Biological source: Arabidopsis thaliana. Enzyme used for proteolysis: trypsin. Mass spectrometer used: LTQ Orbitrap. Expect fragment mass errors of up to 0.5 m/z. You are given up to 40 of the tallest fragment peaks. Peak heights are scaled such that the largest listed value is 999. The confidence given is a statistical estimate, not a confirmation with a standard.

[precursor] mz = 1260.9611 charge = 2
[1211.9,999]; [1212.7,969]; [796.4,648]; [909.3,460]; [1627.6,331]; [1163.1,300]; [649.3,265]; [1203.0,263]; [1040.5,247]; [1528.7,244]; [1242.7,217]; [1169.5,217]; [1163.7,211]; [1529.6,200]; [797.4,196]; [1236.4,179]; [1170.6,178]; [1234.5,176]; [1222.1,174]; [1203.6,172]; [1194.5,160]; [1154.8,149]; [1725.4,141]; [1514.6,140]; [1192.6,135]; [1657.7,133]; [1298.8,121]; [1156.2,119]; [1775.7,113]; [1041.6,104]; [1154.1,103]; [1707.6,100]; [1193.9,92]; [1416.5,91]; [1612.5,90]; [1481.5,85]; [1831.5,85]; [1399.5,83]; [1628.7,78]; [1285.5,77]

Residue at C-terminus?
Lysine, K.

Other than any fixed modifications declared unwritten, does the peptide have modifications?
Yes. Modification(s): phosphorylation on S4 and phosphorylation on S6.

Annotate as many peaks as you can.
649.3 [y7], 796.4 [y8], 909.3 [y9], 1040.5 [y10], 1169.5 [y11], 1399.5 [y13], 1528.7 [y14], 1657.7 [y15], 1154.1 [y20^2+], 1481.5 [b12], 1612.5 [b13], 1725.4 [b14], 1627.6 [b14-H3PO4], 1831.5 [b16-H3PO4], 1211.9 [precursor-H3PO4^2+], 797.4 [y8 M+1], 1041.6 [y10 M+1], 1170.6 [y11 M+1], 1529.6 [y14 M+1], 1628.7 [b14-H3PO4 M+1]

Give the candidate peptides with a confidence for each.
VDGS[+79.9663]ES[+79.9663]EEETEEMIFGSSEAAK (99%)

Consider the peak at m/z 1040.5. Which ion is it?
m/z: 1040.5 | Ion: y10 | Description: the last 10 residues (MIFGSSEAAK), charge 1+

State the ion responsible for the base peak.
m/z 1211.9 is assigned as precursor-H3PO4^2+, that is, the whole peptide after loss of phosphoric acid.